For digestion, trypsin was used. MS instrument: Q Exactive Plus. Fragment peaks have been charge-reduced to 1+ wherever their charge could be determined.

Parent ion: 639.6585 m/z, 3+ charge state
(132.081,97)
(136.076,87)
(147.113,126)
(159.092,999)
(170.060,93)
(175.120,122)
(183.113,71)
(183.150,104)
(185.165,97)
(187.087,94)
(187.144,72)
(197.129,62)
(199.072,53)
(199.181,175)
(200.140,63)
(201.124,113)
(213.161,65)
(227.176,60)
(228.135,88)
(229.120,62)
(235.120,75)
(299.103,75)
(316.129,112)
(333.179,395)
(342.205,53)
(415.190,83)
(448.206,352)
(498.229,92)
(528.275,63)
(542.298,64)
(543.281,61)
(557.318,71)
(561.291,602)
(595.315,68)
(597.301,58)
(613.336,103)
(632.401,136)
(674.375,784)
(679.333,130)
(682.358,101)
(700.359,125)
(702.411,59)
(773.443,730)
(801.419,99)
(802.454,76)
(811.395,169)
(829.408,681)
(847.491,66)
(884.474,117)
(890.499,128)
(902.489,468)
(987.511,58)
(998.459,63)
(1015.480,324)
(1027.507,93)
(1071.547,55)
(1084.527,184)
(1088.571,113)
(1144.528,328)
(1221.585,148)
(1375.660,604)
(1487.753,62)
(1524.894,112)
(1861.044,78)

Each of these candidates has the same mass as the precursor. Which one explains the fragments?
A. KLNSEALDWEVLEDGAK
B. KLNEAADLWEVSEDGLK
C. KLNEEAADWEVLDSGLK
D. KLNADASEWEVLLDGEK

Candidate D, KLNADASEWEVLLDGEK.

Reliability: 99%
Identified fragments:
147.113	y1
159.092	W immonium
185.165	VL-CO internal
199.181	LL-CO internal
200.140	LN-CO internal
201.124	EV-CO internal
213.161	VL internal
227.176	LL internal
228.135	LN internal
229.120	EV internal
316.129	EW internal
333.179	y3
342.205	EVL internal
415.190	LDGE internal
448.206	y4
542.298	b5
543.281	y5-H2O
561.291	y5
595.315	b6-H2O
613.336	b6
674.375	y6
679.333	y12-H2O++
682.358	b7-H2O
700.359	b7
773.443	y7
801.419	a8
811.395	b8-H2O
829.408	b8
884.474	y8-H2O
902.489	y8
998.459	b9-NH3
1015.480	b9
1071.547	y9-NH3
1088.571	y9
1144.528	b10
1375.660	y12